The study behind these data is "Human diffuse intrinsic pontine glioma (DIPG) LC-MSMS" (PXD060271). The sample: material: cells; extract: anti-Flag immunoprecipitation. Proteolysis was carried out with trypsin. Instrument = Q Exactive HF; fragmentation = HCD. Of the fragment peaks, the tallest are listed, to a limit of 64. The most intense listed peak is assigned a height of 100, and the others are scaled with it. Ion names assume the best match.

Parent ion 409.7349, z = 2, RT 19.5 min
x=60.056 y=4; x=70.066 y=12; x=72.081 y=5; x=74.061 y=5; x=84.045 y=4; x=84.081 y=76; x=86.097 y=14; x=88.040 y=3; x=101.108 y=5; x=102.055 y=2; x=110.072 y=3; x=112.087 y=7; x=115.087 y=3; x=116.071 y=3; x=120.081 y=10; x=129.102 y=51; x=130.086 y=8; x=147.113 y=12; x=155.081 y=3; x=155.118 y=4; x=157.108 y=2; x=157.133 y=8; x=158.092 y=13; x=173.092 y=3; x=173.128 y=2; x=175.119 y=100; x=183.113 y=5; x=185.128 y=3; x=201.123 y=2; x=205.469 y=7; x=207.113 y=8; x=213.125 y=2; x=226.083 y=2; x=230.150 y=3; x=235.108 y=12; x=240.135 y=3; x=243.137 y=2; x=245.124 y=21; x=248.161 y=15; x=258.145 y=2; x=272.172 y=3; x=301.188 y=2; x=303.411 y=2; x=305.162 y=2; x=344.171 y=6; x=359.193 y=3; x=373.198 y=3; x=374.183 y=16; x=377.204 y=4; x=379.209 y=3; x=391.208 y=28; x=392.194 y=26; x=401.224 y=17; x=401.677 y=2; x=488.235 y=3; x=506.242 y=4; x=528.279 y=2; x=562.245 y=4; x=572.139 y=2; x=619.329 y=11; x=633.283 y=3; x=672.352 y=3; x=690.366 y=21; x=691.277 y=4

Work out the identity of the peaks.
mz,ion
147.113,y1+
248.161,y2+
377.204,y3+
506.242,y4+
619.329,y5+
690.366,y6+
672.352,b6+
129.102,y1-H2O+
130.086,y1-NH3+
230.150,y2-H2O+
359.193,y3-H2O+
488.235,y4-H2O+
183.113,b2-NH3+
213.125,b4-NH3++
101.108,a1+
401.224,prec-NH3++
74.061,imm T
84.045,imm E-H2O
84.081,imm K-NH3
86.097,imm L/I
102.055,imm E

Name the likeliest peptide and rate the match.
{"KALEETK": "high"}

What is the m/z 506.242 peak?
m/z 506.242 represents y4+, namely the last 4 residues (EETK), charge 1+.

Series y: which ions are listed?
y1, y2, y3, y4, y5 and y6.